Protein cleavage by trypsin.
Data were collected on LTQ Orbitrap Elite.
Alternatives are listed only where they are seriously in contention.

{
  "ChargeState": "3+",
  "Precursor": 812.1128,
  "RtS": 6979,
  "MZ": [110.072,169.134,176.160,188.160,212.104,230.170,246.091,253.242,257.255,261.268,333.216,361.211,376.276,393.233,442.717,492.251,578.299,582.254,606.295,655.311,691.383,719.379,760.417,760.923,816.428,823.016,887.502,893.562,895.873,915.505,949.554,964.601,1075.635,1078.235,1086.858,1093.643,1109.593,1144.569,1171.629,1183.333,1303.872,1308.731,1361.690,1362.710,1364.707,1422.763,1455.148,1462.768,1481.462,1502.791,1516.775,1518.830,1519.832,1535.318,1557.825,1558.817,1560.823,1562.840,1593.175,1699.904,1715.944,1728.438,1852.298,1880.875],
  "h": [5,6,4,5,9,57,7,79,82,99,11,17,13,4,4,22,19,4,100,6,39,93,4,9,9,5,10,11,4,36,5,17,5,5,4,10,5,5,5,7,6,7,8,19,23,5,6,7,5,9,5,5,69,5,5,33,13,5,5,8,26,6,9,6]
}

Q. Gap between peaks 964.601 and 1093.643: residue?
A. The gap is 129.042, which matches glutamate (E), residue mass 129.043.

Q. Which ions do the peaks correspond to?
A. 376.28 is y1 +K(+229.16); 893.56 is y3 +C(+57.02)K(+229.16); 964.60 is y4 +A; 1093.64 is y5 +E; 1308.73 is y7 +SQ; 1422.76 is y8 +N; 1519.83 is y9 +P; 760.42 is y9 2+; 1715.94 is y11 +PV; 361.21 is b1 +(+229.16)-M; 492.25 is b2 +M; 606.30 is b3 +N; 719.38 is b4 +I; 816.43 is b5 +P; 915.51 is b6 +V; 1075.64 is y5-H2O; 1502.79 is y9-NH3; 333.22 is a1; 578.30 is a3; 691.38 is a4; 887.50 is a6; 212.10 is int. PN; 246.09 is int. MN; 230.17 is intact tag

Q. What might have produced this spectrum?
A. (+229.16)-MMNIPVPNSQEAC(+57.02)K(+229.16)K(+229.16), probability 0.99

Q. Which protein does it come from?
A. Dolichyl-diphosphooligosaccharide--protein glycosyltransferase subunit 2 (MGAL_10B046486, A0A8B6DX16), residues 59 to 73.